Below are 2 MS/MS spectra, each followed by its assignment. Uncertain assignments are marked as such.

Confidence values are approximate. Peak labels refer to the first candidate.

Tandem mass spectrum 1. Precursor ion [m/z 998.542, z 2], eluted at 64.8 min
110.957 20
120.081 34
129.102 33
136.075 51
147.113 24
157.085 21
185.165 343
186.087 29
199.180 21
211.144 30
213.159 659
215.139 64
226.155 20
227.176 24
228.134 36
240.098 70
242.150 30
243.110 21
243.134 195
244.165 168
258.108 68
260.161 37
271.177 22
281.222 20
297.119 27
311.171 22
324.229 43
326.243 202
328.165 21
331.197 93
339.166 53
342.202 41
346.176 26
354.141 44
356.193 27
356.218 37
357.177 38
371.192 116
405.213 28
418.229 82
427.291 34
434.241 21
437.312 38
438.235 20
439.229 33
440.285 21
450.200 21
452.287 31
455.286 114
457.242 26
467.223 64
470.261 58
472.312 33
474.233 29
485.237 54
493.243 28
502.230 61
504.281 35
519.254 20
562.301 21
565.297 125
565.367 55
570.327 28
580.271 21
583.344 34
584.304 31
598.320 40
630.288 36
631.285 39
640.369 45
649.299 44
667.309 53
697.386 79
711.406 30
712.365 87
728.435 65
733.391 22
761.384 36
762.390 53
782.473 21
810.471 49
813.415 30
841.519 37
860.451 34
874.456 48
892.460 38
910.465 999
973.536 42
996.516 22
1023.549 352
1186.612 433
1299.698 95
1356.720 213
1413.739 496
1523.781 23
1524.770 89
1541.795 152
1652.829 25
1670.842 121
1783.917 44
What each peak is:
147.113  y1 +K
244.165  y2 +P
331.197  y3 +S
418.229  y4 +S
565.297  y5 +F
712.365  y6 +F
813.415  y7 +T
910.465  y8 +P
1023.549  y9 +L
1186.612  y10 +Y
1299.698  y11 +L
1356.720  y12 +G
1413.739  y13 +G
1541.795  y14 +Q
1670.842  y15 +E
1783.917  y16 +I
892.460  y16++
213.159  b2 +VI
326.243  b3 +I
455.286  b4 +E
583.344  b5 +Q
640.369  b6 +G
697.386  b7 +G
810.471  b8 +L
973.536  b9 +Y
129.102  y1-H2O
226.155  y2-H2O
1523.781  y14-H2O
1524.770  y14-NH3
762.390  y14-H2O++
1652.829  y15-H2O
185.165  a2
427.291  a4
782.473  a8
186.087  internal QG
199.180  internal II-CO
211.144  internal LP
215.139  internal IE-CO
227.176  internal II
228.134  internal GGL
240.098  internal EQ-H2O
243.110  internal QGG
243.134  internal IE
258.108  internal EQ
328.165  internal PTF-H2O
346.176  internal PTF
356.193  internal QGGL
356.218  internal IIE
371.192  internal IEQ
493.243  internal PTFF
667.309  internal PTFFSS
120.081  imm(F)
136.075  imm(Y)
Peptide: VIIEQGGLYLPTFFSSPK (50%); LVIEQGGLYLPTFFSSPK (40%)

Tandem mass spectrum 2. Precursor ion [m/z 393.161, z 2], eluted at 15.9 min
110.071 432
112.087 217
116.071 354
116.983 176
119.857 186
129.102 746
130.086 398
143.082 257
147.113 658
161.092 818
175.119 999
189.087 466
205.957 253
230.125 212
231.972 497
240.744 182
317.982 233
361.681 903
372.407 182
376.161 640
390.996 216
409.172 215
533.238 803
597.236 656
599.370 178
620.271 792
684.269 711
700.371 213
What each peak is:
147.113  y1 +K
409.172  y3 +M[+15.9949]D
597.236  y5 +GM
684.269  y6 +S
189.087  b2 +TS
129.102  y1-H2O
130.086  y1-NH3
533.238  y5-CH4SO
620.271  y6-CH4SO
161.092  a2
Peptide: TSGMM[+15.9949]DK (80%); TSGM[+15.9949]MDK (20%)
The fragments leave the site open.

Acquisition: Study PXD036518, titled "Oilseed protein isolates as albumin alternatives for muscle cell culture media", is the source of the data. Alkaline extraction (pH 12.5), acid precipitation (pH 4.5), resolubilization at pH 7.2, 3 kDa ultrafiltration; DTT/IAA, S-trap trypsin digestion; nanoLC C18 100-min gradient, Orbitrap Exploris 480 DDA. Sample conditions: organism: Brassica napus; material: rapeseed protein isolate; extract: alkaline extraction, acid precipitation, soluble at pH 7.2, ultrafiltration 3 kDa. Proteins were cut into peptides with trypsin. Instrument: Orbitrap Exploris 480, HCD.